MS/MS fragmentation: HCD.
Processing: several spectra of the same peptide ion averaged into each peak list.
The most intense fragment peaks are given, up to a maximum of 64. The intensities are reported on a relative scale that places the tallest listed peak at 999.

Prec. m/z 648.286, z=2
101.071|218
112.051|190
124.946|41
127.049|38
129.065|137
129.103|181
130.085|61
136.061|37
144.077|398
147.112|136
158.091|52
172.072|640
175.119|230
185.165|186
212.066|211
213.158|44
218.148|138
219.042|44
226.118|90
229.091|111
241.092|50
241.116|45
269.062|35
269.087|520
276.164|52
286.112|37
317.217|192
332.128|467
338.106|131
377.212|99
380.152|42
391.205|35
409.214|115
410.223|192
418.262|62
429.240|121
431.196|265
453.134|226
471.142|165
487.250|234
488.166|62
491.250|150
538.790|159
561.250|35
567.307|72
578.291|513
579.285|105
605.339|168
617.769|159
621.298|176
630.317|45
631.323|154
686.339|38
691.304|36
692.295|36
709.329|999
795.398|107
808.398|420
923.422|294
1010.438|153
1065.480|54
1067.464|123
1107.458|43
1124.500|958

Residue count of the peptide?
Number of residues: 12.

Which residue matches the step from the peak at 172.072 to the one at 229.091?
The two peaks differ by 57.019; this matches glycine (G), residue mass 57.021.

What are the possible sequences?
[Carbamyl]-QGGSDVMSNTTR (confidence 0.99)

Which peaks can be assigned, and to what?
y6: 709.329
y11: 1124.500
b1: 172.072
b3-NH3: 269.087
y5: 578.291
y7: 808.398
a1: 144.077
y8: 923.422
y1: 175.119
imm. Q: 101.071
b2-NH3: 212.066
b5-NH3: 471.142
y9: 1010.438
y4: 491.250
y10: 1067.464
b2: 229.091
y5 iso1: 579.285
y3: 377.212
b5: 488.166
y1-NH3: 158.091
y2: 276.164
y11-NH3: 1107.458
b3: 286.112
y6-NH3: 692.295
y6-H2O: 691.304
y5-NH3: 561.250

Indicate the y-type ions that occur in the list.
y1, y2, y3, y4, y5, y6, y7, y8, y9, y10 and y11.

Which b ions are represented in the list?
b1, b2, b3 and b5.

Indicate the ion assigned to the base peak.
m/z 709.329 is identified as y6, representing the last 6 residues (MSNTTR), charge 1+.